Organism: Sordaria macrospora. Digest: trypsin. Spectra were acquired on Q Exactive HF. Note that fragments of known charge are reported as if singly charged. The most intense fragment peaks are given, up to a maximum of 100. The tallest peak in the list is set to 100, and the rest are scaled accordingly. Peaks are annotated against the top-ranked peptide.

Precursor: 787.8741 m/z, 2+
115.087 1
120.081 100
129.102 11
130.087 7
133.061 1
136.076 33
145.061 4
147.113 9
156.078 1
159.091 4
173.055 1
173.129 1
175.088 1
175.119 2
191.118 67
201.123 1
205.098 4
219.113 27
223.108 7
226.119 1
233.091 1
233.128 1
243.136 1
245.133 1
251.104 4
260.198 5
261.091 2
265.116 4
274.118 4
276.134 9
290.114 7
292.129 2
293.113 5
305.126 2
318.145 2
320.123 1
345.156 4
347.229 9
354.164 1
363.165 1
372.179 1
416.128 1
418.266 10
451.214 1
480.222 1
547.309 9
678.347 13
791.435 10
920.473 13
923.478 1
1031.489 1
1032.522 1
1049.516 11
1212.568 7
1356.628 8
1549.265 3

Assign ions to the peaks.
[(147.113, "y1"), (260.198, "y2"), (347.229, "y3"), (418.266, "y4"), (547.309, "y5"), (678.347, "y6"), (791.435, "y7"), (920.473, "y8"), (1049.516, "y9"), (1212.568, "y10"), (1356.628, "y12"), (219.113, "b2"), (276.134, "b3"), (363.165, "b4"), (129.102, "y1-H2O"), (130.087, "y1-NH3"), (345.156, "b4-H2O"), (191.118, "a2"), (145.061, "internal GS"), (173.129, "internal SL-CO"), (201.123, "internal SL"), (205.098, "internal FG"), (223.108, "internal SY-CO"), (233.091, "internal SY-H2O"), (245.133, "internal LM"), (251.104, "internal SY"), (261.091, "internal ME"), (265.116, "internal YE-CO"), (274.118, "internal FGS-H2O"), (292.129, "internal FGS"), (293.113, "internal YE"), (354.164, "internal EEL-H2O"), (372.179, "internal EEL"), (120.081, "imm(F)"), (136.076, "imm(Y)")]

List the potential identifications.
AFGSYEELMEASLK
Match confidence: confident

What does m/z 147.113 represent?
m/z 147.113 is identified as y1, representing the last residue (K), charge 1+.